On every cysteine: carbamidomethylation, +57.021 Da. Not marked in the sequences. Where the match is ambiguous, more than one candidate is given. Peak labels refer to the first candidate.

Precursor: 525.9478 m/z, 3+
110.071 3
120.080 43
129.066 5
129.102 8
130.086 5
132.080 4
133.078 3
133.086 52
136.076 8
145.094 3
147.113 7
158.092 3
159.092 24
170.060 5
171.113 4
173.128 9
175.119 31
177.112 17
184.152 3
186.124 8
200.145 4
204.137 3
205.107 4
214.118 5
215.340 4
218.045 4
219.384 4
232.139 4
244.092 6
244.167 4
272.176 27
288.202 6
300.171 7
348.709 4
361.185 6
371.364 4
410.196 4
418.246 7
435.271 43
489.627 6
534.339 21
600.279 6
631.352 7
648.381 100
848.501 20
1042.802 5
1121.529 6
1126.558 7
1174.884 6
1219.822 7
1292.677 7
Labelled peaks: 175.119 = y1 +R, 288.202 = y2 +L, 435.271 = y3 +F, 534.339 = y4 +V, 648.381 = y5 +N, 848.501 = y7 +SL, 300.171 = b2 +WI, 600.279 = b5 +DQG, 158.092 = y1-17, 418.246 = y3-17, 631.352 = y5-17, 272.176 = a2, 186.124 = int NV-28, 214.118 = int NV, 244.092 = int DQ, 361.185 = int NVF, 120.080 = imm. F, 159.092 = imm. W
Candidate: WIDQGQSLNVFLR
Reliability: 50%
Alternative assignments: WIDQGQSINVFLR [50%]
The I/L forms fit the peaks equally well.
Precursor neutral mass: 1574.822 Da

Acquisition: Sample details: organism: Helicobacter pylori. The peptides result from digestion with trypsin.